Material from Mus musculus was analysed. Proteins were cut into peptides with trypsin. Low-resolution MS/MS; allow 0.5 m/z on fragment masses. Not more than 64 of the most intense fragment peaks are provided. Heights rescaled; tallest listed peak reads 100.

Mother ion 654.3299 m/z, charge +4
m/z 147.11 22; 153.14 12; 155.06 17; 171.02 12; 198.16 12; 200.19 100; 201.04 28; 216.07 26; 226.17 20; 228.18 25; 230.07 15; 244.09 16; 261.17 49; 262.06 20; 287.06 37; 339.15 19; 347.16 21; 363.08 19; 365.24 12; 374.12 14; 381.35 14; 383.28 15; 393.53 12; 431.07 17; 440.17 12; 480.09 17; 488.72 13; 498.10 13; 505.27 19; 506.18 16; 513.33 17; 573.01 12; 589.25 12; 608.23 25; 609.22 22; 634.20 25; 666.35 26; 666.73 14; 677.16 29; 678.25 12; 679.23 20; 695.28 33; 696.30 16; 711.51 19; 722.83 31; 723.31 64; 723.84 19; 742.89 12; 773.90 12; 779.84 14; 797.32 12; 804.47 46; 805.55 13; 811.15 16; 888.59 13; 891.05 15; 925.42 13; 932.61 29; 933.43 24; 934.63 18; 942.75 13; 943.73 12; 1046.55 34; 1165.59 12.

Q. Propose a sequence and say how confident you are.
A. NIHDQSM(+15.99)TNINDGLLKGIEMLNK
Reliability: 99%

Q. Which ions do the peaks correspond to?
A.
147.11 → y1 +K
261.17 → y2 +N
505.27 → y4 +ML
804.47 → y7 +GIE
932.61 → y8 +K
666.35 → y12^2
723.31 → y13^2 +N
228.18 → b2 +NI
365.24 → b3 +H
695.28 → b6 +DQS
244.09 → y2-17
347.16 → b3-18
1046.55 → b19-18^2
200.19 → a2
374.12 → y3 or y6^2
608.23 → b5 or y11^2
925.42 → b8-18 or b17-18^2
696.30 → b6 iso1
805.55 → y7 iso1

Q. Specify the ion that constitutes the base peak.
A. m/z: 200.19 | Ion: a2 | Description: the first 2 residues (NI), charge 1+, minus CO